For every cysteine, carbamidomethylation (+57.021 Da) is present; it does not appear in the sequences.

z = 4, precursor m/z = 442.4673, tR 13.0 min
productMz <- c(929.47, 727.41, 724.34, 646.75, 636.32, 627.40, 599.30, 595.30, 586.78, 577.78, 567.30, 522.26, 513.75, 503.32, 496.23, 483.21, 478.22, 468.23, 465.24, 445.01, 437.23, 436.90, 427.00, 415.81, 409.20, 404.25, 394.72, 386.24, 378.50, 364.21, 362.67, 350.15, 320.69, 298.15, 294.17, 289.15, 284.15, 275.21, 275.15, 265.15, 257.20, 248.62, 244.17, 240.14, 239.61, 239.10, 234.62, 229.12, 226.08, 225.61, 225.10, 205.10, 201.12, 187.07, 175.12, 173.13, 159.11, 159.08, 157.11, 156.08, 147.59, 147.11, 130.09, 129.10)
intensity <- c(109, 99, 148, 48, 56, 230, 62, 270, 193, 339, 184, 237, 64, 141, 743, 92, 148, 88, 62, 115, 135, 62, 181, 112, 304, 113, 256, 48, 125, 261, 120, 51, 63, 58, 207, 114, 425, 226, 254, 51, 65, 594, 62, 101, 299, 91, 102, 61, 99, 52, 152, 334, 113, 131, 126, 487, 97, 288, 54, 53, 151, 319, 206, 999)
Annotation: y1-H2O (129.10); y1-NH3 (130.09); y1 (147.11); b2++ (147.59); internal VE-CO (201.12); b3++ (205.10); internal SH (225.10); internal VE (229.12); b4-H2O++ (239.61); b4++ (248.62); y2-H2O (257.20); y2 (275.21); b5-H2O++ (289.15); b2 (294.17); b5++ (298.15); y5++ (320.69); b6++ (362.67); y6++ (364.21); y3-H2O (386.24); y3 (404.25); b3 (409.20); y8++ (465.24); a4 (468.23); b4-H2O (478.22); b4 (496.23); y4 (503.32); y9-NH3++ (513.75); y9++ (522.26); a5 (567.30); y10-H2O++ (577.78); y10++ (586.78); b5 (595.30); y11++ (636.32); b6 (724.34); y6 (727.41); y8 (929.47)
Matches:
#1 RHDSVENSDSHVEKK	0.99
Chemical formula: C71H115N25O28 | Bond coverage: 12 of 14 | Protein: Ubiquitin carboxyl-terminal hydrolase 42 (USP42, Q9H9J4) | Position in protein: 1163-1177 | Taxon: Homo sapiens

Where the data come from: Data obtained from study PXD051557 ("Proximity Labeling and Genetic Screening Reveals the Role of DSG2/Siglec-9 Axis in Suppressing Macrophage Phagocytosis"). The sample was prepared from Homo sapiens. Proteins were digested with trypsin. Spectra were recorded on Q Exactive using HCD fragmentation.